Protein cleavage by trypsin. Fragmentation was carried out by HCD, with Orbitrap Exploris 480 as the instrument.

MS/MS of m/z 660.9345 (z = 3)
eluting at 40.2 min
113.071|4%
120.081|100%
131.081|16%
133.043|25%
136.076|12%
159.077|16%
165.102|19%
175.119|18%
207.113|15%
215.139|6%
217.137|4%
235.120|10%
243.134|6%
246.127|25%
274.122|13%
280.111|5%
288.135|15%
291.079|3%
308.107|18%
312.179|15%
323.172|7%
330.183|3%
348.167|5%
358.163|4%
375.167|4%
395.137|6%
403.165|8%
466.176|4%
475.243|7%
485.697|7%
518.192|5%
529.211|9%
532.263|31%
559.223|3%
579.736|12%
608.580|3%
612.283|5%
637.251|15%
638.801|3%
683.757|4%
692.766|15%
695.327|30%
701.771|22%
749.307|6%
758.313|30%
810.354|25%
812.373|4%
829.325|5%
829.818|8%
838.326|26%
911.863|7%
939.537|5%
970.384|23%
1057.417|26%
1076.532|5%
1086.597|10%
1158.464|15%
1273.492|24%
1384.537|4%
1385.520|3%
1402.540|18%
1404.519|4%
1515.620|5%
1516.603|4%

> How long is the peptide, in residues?
16 residues.

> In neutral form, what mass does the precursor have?
Subtract 1.00728 from the m/z and multiply the result by 3: 1979.782 Da.

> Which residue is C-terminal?
It is arginine (R).

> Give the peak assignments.
175.119	y(1)
312.179	y(2)
475.243	y(3)
532.263	y(4)
695.327	y(5)
348.167	y(5) 2+
810.354	y(6)
970.384	y(7)
485.697	y(7) 2+
1057.417	y(8)
529.211	y(8) 2+
1158.464	y(9)
579.736	y(9) 2+
1273.492	y(10)
637.251	y(10) 2+
1402.540	y(11)
701.771	y(11) 2+
1515.620	y(12)
758.313	y(12) 2+
838.326	y(13) 2+
559.223	y(13) 3+
911.863	y(14) 2+
159.077	b(2)
466.176	b(4)
1385.520	y(11)-NH3
692.766	y(11)-H2O 2+
749.307	y(12)-H2O 2+
829.325	y(13)-H2O 2+
829.818	y(13)-NH3 2+
288.135	b(3)-H2O
131.081	a(2)
215.139	int. LE-CO
243.134	int. LE
246.127	int. C[+57.0215]L-CO
274.122	int. C[+57.0215]L
280.111	int. FC[+57.0215]-CO
308.107	int. FC[+57.0215]
358.163	int. LED
395.137	int. SFC[+57.0215]
403.165	int. C[+57.0215]LE
518.192	int. C[+57.0215]LED
120.081	immonium F
133.043	immonium C(cam)
136.076	immonium Y

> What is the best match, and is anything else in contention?
  ASFC[+57.0215]LEDTSC[+57.0215]DYGYHR (0.99)